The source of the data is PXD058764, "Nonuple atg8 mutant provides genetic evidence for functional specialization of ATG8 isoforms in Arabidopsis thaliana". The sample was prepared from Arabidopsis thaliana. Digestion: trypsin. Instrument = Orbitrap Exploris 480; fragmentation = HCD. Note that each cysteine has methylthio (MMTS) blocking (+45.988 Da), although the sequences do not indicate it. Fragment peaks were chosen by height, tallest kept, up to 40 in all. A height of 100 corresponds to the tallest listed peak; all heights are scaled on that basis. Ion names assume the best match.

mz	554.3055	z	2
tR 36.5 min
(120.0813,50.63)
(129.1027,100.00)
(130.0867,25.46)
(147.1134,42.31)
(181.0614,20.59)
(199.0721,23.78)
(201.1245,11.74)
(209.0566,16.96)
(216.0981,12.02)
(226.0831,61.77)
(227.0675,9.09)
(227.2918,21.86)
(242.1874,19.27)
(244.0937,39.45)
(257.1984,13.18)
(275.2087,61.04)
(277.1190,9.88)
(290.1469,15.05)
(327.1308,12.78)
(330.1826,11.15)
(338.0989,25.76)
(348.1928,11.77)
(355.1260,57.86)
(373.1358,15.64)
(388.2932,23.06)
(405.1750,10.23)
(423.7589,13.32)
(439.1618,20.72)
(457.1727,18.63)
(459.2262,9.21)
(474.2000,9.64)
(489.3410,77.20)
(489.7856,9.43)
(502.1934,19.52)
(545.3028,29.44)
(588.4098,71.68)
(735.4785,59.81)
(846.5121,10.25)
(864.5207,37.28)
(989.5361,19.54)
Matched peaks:
mz,ion
147.1134,y1
275.2087,y2
388.2932,y3
489.3410,y4
588.4098,y5
735.4785,y6
864.5207,y7
489.7856,y8++
244.0937,b2
373.1358,b3
129.1027,y1-H2O
130.0867,y1-NH3
257.1984,y2-H2O
846.5121,y7-H2O
423.7589,y7-H2O++
226.0831,b2-H2O
227.0675,b2-NH3
355.1260,b3-H2O
502.1934,b4-H2O
216.0981,a2
545.3028,prec-H2O++
201.1245,internal VT
242.1874,internal LK
277.1190,internal EF
330.1826,internal FVT-H2O
348.1928,internal FVT
120.0813,imm. F
Possible identities: {"ENEFVTLKK": 0.50, "ENEFVTIKK": 0.50}
Neutral mass: 1106.596 Da